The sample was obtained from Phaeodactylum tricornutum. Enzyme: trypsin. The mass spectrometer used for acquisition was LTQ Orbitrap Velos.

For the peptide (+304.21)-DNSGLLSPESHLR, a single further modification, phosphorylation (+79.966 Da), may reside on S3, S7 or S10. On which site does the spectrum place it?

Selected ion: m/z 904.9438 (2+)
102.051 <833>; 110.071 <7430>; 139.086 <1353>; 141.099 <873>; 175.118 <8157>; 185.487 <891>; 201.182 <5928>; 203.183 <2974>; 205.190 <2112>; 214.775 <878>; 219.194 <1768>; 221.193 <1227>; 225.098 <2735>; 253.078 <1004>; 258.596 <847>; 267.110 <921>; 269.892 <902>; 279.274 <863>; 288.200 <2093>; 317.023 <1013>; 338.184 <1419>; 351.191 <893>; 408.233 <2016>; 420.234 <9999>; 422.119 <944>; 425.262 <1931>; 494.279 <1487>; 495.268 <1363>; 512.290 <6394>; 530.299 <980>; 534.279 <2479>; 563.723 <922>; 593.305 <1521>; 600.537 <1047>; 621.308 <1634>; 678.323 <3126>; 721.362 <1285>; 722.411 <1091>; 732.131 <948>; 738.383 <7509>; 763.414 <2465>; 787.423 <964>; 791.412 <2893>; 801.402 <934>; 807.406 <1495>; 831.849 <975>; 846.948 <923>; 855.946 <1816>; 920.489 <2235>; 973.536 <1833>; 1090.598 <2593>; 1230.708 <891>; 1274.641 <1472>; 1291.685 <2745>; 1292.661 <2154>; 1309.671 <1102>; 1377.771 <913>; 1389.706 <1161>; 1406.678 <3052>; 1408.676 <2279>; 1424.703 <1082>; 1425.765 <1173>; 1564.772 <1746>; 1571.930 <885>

Ion(s) y4 at 512.290 and y6 at 738.383: match for S7, no match for S10. Checked against b3 at 621.308, b4 at 678.323 and b5 at 791.412: S7 fits, no fit for S3. S7 is the modified position, so the peptide reads (+304.21)-DNSGLLS(+79.97)PESHLR.

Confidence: 99%
Assignments: 175.118 [y1], 288.200 [y2], 425.262 [y3], 512.290 [y4], 738.383 [y6], 420.234 [b1], 534.279 [b2], 621.308 [b3], 678.323 [b4], 791.412 [b5], 408.233 [y3-NH3], 494.279 [y4-H2O], 495.268 [y4-NH3], 721.362 [y6-NH3], 807.406 [y7-H3PO4], 920.489 [y8-H3PO4], 1090.598 [y10-H3PO4], 593.305 [a3], 763.414 [a5], 855.946 [p-H3PO4 2+], 225.098 [int(SH)], 110.071 [H immonium]